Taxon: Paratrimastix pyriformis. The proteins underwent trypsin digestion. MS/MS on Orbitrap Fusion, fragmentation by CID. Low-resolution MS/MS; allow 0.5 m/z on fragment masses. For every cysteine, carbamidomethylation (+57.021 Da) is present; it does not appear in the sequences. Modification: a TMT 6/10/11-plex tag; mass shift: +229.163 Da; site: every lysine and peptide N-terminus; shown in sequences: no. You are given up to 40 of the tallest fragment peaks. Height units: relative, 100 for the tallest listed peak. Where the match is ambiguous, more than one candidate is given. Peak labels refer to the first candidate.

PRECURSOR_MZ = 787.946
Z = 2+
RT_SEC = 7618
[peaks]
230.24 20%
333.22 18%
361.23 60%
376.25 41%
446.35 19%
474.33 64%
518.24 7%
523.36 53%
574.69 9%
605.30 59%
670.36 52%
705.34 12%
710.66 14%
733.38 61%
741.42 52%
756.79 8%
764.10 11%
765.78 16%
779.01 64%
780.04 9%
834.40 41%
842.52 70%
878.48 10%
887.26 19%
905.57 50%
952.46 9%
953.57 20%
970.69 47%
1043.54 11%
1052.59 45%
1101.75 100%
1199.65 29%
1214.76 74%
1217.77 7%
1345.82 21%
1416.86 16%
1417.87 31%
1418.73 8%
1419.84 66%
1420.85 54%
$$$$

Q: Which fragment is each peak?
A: a1 (333.22); b1 (361.23); y1 (376.25); a2 (446.35); b2 (474.33); y2 (523.36); b3 (605.30); y3 (670.36); a4 (705.34); b4 (733.38); y4 (741.42); precursor-H2O^2 (779.01); b5 (834.40); y5 (842.52); b6 (905.57); y6-NH3 (953.57); y6 (970.69); b7 (1052.59); y7 (1101.75); b8 (1199.65); y8 (1214.76)

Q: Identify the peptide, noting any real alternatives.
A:
  MIMQTAFFK [very strong]